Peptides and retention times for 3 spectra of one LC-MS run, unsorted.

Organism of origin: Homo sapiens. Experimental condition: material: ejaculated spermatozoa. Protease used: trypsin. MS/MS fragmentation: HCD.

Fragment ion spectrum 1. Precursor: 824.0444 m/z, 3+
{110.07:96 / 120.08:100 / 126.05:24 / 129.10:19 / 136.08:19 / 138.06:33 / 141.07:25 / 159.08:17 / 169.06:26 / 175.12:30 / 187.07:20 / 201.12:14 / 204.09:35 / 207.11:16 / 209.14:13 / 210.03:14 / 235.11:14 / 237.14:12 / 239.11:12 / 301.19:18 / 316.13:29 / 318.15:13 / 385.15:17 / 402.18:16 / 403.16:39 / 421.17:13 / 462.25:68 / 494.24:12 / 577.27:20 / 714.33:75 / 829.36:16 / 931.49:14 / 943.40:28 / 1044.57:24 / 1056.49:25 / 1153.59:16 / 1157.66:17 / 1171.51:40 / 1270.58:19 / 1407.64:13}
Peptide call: [Acetyl]-GSFSIQHTYHVDINDHDWTR (confident)
Interpreted peaks: 110.07 = immonium H, 120.08 = immonium F, 136.08 = immonium Y, 159.08 = a2, 169.06 = b2-H2O, 175.12 = y1, 187.07 = b2, 201.12 = int SI, 207.11 = int SF-CO, 209.14 = int HV-CO, 235.11 = int SF, 237.14 = int HV, 239.11 = int HT, 316.13 = b3-H2O, 402.18 = int HTY, 403.16 = b4-H2O, 421.17 = b4, 462.25 = y3, 577.27 = y4, 714.33 = y5, 829.36 = y6, 943.40 = y7, 1056.49 = y8, 1171.51 = y9, 1270.58 = y10, 1407.64 = y11
Eluted at 35.9 min

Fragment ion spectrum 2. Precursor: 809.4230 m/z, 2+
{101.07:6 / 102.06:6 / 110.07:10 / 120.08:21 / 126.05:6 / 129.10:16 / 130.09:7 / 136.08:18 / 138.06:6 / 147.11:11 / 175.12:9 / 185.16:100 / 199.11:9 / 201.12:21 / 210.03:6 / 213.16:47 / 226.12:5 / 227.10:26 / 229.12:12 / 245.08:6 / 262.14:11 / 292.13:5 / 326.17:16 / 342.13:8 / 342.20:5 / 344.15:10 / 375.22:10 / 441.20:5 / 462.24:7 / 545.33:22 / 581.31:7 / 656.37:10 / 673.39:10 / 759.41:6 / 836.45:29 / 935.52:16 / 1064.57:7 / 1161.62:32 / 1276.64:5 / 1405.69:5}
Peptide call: IVEDPEVYQGLLDK (confident)
Interpreted peaks: 101.07 = immonium Q, 102.06 = immonium E, 129.10 = y1-H2O, 130.09 = y1-NH3, 136.08 = immonium Y, 147.11 = y1, 185.16 = a2, 199.11 = int PE-CO, 201.12 = int VE-CO, 213.16 = b2, 227.10 = int PE, 229.12 = int VE, 245.08 = int ED, 262.14 = y2, 292.13 = int YQ, 326.17 = int PEV, 342.13 = int EDP, 342.20 = b3, 344.15 = int VED, 375.22 = y3, 441.20 = int VEDP, 545.33 = y5, 581.31 = y10++, 656.37 = y6-NH3, 673.39 = y6, 836.45 = y7, 935.52 = y8, 1064.57 = y9, 1161.62 = y10, 1276.64 = y11, 1405.69 = y12
Eluted at 41.9 min

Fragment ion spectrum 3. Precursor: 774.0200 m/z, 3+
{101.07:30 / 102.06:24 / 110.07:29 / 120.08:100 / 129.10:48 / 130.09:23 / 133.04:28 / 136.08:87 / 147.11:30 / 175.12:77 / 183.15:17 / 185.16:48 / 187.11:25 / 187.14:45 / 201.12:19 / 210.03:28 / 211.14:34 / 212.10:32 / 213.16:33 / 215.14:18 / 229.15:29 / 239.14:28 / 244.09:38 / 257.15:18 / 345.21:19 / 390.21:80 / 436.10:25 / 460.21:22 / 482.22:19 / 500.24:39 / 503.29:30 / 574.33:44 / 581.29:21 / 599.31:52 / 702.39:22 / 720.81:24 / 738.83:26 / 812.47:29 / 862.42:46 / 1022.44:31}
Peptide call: [Acetyl]-TLDQVLEDVDQC[Carbamidomethyl]C[Carbamidomethyl]QALSQR (confident)
Interpreted peaks: 101.07 = immonium Q, 102.06 = immonium E, 133.04 = immonium C(cam), 175.12 = y1, 229.15 = a2, 239.14 = b2-H2O, 257.15 = b2, 390.21 = y3, 482.22 = b4-H2O, 500.24 = b4, 503.29 = y4, 574.33 = y5, 581.29 = b5-H2O, 599.31 = b5, 702.39 = y6, 862.42 = y7, 1022.44 = y8
Eluted at 54.4 min